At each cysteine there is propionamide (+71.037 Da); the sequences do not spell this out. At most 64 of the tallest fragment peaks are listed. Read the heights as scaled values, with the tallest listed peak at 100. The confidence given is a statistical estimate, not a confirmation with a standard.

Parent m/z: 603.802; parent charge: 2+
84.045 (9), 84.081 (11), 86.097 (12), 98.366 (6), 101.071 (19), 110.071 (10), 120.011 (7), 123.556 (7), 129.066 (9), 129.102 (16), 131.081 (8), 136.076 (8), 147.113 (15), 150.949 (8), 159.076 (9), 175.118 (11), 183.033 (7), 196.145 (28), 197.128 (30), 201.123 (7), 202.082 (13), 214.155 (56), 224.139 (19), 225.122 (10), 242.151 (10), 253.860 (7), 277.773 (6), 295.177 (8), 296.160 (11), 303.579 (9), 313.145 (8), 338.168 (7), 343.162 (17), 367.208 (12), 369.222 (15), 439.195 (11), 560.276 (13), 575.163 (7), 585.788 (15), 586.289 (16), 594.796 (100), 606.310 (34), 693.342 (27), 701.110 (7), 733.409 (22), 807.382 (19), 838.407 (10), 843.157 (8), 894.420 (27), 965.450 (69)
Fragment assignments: 147.11 = y1 +K, 606.31 = y6, 693.34 = y7 +S, 807.38 = y8 +N, 894.42 = y9 +S, 965.45 = y10 +A, 242.15 = b2 +QI, 129.10 = y1-H2O, 338.17 = y7-H2O++, 439.20 = y9-NH3++, 224.14 = b2-H2O, 225.12 = b2-NH3, 295.18 = b3-H2O, 296.16 = b3-NH3, 101.07 = a1, 214.16 = a2, 594.80 = prec-H2O++, 131.08 = int. AS-CO, 159.08 = int. AS, 202.08 = int. SN, 84.05 = imm. Q-NH3, 84.08 = imm. K-NH3, 86.10 = imm. L/I
Peptide: QIASNSPSSSTK (0.99)
PTMs: none
Elemental formula: C48H83N15O21
Theoretical neutral mass: 1205.5888 Da
Intensity explained: 63%
Bonds covered: 6 of 11
From protein: Tetratricopeptide repeat, ankyrin repeat and coiled-coil containing 1 (TANC1, G3X6E6)
Protein positions: 440-451
Precursor neutral mass: 1205.589 Da
Residues whose order the peaks leave open: Q1-I2, P7-T11

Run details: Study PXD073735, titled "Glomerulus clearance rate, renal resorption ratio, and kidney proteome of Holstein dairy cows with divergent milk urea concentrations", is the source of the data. Sample from Bos taurus. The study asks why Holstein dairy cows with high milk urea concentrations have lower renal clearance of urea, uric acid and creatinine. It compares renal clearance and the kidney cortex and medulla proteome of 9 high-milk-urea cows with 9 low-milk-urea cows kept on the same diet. The sample: strain: German Holstein; material: kidney cortex and medulla; medium: total mixed ration, 15% crude protein. Enzymatic digestion was performed using trypsin. Data acquired on Q Exactive HF.